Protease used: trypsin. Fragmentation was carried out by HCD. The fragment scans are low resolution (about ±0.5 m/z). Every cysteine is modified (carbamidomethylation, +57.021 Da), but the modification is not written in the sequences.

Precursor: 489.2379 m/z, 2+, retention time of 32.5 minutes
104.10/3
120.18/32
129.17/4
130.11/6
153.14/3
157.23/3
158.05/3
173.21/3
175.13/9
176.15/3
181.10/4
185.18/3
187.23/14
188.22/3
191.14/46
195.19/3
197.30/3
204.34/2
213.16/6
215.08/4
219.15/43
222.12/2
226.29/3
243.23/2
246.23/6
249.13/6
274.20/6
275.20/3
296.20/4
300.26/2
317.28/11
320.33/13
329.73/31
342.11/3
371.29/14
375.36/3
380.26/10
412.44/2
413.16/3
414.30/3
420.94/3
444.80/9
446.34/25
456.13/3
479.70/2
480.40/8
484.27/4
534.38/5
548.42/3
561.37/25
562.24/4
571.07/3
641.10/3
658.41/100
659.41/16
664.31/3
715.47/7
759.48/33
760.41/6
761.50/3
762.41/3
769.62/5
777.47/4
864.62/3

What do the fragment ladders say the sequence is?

For precursor m/z 489.2379 and charge 2+: neutral mass 976.461 Da.

y series, read from the C-terminus, starting from water plus a proton (19.018):
y1 175.13: +156.11 = R
y2 246.23: +71.10 = A
y3 317.28: +71.05 = A
y4 446.34: +129.06 = E
y5 561.37: +115.03 = D
y6 658.41: +97.04 = P
y7 759.48: +101.07 = T
Final y -> MH+: 217.99 = maybe A + F, or A + M(+15.99), or M + S; order not shown

b ladder as read from the N-terminus, with a proton (1.007) as the base:
b2 219.15: +218.14 = maybe A + F, or A + M(+15.99), or M + S; order not shown
b3 320.33: +101.18 = T

Together the steps give (218.14 Da)TPDEAAR, with each open stretch written as its mass.

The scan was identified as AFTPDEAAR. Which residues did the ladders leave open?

218.14 = AF (calculated 218.106)
Total: 976.461 Da calculated, 976.461 Da from the precursor.

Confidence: near certain, 99%
Peak assignments:
175.13 y1 +R
246.23 y2 +A
317.28 y3 +A
446.34 y4 +E
561.37 y5 +D
658.41 y6 +P
329.73 y6(2+)
759.48 y7 +T
380.26 y7(2+)
219.15 b2 +AF
320.33 b3 +T
157.23 y1-18
300.26 y3-17
371.29 y7-18(2+)
444.80 y8-18(2+)
191.14 a2
480.40 parent-18(2+)
120.18 imm(F)
562.24 y5+i
659.41 y6+i
760.41 y7+i